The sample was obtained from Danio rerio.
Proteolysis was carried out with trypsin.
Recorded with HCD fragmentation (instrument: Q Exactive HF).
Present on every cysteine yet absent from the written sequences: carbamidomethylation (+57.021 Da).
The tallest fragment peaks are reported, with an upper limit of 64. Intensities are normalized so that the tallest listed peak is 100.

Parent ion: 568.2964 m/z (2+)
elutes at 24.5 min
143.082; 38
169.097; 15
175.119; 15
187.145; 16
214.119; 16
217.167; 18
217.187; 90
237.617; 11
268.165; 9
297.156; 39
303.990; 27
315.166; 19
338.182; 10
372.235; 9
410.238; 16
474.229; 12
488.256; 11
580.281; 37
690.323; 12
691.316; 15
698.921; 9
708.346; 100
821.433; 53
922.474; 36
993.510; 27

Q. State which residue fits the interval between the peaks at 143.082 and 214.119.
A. The step is 71.037; alanine (A) has residue mass 71.037 and matches it.

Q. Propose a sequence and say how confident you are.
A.
#1 AAATIQNQYR 99%

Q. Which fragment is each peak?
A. b2 at 143.082; y1 at 175.119; b3 at 214.119; b4-H2O at 297.156; b4 at 315.166; y2 at 338.182; b5-H2O at 410.238; y8-H2O^2 at 488.256; y4 at 580.281; y5-NH3 at 691.316; y5 at 708.346; y6 at 821.433; y7 at 922.474; y8 at 993.510

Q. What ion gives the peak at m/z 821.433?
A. You are looking at y6 at m/z 821.433, which corresponds to the last 6 residues (IQNQYR), charge 1+.

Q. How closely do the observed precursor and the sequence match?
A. Calculated m/z: 568.2964; error: +0.1 ppm.